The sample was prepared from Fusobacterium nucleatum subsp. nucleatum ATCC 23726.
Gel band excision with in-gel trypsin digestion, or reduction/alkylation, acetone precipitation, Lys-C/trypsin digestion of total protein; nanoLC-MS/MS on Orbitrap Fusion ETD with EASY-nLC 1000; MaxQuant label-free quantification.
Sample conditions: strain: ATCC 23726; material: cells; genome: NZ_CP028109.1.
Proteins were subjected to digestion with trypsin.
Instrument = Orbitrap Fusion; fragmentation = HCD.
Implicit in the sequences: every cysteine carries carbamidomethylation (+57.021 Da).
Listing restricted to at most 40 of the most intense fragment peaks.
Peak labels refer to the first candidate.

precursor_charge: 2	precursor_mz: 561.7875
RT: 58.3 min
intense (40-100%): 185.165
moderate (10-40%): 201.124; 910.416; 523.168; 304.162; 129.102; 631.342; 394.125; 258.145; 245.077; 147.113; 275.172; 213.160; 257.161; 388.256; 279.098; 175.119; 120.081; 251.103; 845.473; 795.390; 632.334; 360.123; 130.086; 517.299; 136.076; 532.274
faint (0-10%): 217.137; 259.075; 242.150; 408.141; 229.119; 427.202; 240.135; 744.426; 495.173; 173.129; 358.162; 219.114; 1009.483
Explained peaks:
- y(1)-H2O, 129.102
- y(1)-NH3, 130.086
- Y immonium, 136.076
- y(1), 147.113
- a(2), 185.165
- b(2), 213.160
- internal IQ, 242.150
- internal DE, 245.077
- internal DY-CO, 251.103
- y(2)-H2O, 257.161
- y(2)-NH3, 258.145
- y(2), 275.172
- internal DY, 279.098
- internal DEI, 358.162
- y(3), 388.256
- internal DYD, 394.125
- internal YDE, 408.141
- y(4), 517.299
- internal DYDE, 523.168
- y(6), 795.390
- y(7), 910.416
- y(8), 1009.483
Best candidate: LVDYDEIQK 0.99
Chemical formula: C50H79N11O18; Calculated mass: 1121.5605 Da; Bonds covered: 7 of 8; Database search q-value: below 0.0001; Organism: Fusobacterium nucleatum; Observed mass: 1121.560 Da
Likely interfering peptide: EM[+15.9949]TIVLDER, 2+, precursor 561.28. Ions: y(1) 175.119, y(2) 304.162, y(4) 532.274, y(5) 631.342, y(6) 744.426, y(7) 845.473